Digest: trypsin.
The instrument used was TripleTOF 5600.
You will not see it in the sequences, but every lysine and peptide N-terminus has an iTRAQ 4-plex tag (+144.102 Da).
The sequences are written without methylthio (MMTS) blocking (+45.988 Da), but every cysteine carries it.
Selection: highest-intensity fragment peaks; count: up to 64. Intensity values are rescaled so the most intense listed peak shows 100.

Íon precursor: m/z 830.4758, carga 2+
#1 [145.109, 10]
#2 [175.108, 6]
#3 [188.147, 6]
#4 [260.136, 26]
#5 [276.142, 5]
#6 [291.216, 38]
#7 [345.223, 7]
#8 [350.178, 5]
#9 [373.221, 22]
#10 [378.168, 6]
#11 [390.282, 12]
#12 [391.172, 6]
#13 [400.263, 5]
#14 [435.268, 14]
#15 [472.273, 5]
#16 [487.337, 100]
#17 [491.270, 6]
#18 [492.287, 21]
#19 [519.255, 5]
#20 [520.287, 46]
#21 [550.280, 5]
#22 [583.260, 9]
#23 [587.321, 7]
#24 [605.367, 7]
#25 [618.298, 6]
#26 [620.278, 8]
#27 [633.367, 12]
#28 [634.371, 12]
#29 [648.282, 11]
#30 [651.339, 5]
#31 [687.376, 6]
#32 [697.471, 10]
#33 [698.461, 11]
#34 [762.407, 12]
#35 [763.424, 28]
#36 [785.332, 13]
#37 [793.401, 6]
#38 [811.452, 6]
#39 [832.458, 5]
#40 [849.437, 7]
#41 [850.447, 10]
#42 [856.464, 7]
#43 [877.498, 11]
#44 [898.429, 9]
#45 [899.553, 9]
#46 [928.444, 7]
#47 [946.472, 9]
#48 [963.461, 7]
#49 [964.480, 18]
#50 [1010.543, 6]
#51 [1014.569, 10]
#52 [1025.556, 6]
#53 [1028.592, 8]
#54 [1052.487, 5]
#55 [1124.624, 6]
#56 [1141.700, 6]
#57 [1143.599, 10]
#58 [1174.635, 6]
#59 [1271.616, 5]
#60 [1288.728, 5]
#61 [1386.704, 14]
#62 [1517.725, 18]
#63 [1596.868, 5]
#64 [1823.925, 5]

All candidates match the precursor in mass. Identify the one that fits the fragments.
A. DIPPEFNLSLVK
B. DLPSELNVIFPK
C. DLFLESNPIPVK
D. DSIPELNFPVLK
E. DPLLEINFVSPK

DLFLESNPIPVK, choice C. Count the b and y ions that match: 4 for A, 3 for B, 10 for C, 2 for D and 2 for E.

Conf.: confident
Peak identities:
291.216,y1+
390.282,y2+
487.337,y3+
697.471,y5+
260.136,b1+
373.221,b2+
520.287,b3+
633.367,b4+
762.407,b5+
849.437,b6+
946.472,b7-NH3+
345.223,a2+
492.287,a3+
145.109,intact tag